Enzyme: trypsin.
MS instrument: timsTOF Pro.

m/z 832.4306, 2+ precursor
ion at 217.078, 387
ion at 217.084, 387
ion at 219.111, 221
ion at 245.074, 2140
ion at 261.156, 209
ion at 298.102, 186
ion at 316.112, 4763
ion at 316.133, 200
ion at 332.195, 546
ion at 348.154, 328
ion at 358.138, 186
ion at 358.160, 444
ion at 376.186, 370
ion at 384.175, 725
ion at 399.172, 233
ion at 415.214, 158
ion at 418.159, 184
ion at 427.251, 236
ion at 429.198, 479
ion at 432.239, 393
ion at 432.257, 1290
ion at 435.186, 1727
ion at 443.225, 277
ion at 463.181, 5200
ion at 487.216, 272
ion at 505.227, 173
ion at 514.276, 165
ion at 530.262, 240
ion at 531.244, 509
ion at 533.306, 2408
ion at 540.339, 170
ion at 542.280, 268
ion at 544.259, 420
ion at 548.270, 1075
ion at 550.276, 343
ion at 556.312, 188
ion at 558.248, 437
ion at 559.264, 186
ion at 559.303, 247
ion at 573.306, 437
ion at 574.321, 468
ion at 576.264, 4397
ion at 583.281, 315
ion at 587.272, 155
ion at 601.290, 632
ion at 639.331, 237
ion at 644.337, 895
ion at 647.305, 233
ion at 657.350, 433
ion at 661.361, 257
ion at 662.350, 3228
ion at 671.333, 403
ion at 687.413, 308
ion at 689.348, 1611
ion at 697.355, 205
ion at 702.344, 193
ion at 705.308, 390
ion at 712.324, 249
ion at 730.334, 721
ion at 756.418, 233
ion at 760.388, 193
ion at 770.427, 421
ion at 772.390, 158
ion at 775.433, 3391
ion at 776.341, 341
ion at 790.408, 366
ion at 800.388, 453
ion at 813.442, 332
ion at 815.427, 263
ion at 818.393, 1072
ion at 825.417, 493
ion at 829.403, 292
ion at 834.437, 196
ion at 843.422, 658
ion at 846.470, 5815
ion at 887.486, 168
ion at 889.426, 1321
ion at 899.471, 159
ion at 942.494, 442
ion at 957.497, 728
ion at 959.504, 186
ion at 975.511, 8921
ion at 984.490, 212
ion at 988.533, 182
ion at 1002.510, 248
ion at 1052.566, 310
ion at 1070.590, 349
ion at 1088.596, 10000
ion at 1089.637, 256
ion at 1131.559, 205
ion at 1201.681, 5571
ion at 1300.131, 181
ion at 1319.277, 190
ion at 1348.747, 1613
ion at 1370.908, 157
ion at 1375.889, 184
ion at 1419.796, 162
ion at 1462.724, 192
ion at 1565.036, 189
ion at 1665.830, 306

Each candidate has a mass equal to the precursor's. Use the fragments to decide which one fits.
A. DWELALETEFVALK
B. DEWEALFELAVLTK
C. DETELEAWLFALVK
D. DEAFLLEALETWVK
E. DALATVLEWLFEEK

Pick D, DEAFLLEALETWVK. The b and y ion matches total 0 for A, 2 for B, 2 for C, 19 for D and 1 for E.

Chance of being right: 99%
Ion assignments:
217.08  a2+
219.11  internal-AF
245.07  b2+
298.10  b3-H2O+
316.11  b3+
332.20  internal-AFL
348.15  internal-EAF
427.25  internal-LLEA
432.26  y3+
435.19  a4+
463.18  b4+
530.26  internal-LETW
533.31  y4+
548.27  a5+
576.26  b5+
644.34  y5-H2O+
662.35  y5+
671.33  b6-H2O+
689.35  b6+
775.43  y6+
818.39  b7+
846.47  y7+
889.43  b8+
957.50  y8-H2O+
975.51  y8+
1002.51  b9+
1070.59  y9-H2O+
1088.60  y9+
1131.56  b10+
1201.68  y10+
1348.75  y11+
1419.80  y12+